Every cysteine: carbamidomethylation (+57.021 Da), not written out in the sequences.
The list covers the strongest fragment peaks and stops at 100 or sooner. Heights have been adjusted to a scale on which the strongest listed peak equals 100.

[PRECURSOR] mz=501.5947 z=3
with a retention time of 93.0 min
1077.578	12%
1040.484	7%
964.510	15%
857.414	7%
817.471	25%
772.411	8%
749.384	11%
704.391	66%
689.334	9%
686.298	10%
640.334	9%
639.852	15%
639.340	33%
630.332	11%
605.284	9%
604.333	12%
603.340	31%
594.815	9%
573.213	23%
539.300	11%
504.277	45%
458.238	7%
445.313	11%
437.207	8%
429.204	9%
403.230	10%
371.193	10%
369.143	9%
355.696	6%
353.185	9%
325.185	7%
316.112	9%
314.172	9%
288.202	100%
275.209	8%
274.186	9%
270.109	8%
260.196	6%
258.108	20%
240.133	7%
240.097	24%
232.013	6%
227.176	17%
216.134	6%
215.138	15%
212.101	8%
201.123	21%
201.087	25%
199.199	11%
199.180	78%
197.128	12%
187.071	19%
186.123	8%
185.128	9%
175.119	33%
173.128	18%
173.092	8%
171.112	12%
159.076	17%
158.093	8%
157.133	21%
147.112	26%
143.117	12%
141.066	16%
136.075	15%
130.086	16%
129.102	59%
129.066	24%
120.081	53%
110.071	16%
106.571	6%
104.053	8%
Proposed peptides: {"GEEQEIITVTDLR": 0.99}
PTMs: none
Formula: C63H107N17O25
Calculated mass: 1501.7624 Da
Share of listed intensity explained: 32%
Cleavages seen: 10 of 12
Protein: Nod factor export ATP-binding protein I (BATR1942_00940, A0ABM5LTR4)
Annotation:
* 288.202 = y2
* 704.391 = y6
* 504.277 = y4
* 175.119 = y1
* 603.340 = y5
* 817.471 = y7
* 573.213 = b5
* 187.071 = b2
* 159.076 = a2
* 403.230 = y3
* 686.298 = b6
* 371.193 = int. QEI
* 316.112 = b3
* 158.093 = y1-17

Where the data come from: The sample comes from Bacillus atrophaeus ATCC 9372. Sample conditions: strain: ATCC 9372; material: spores; extract: SDS-PAGE single band, trypsin digest. The enzyme used for digestion was trypsin. The data come from Q Exactive HF.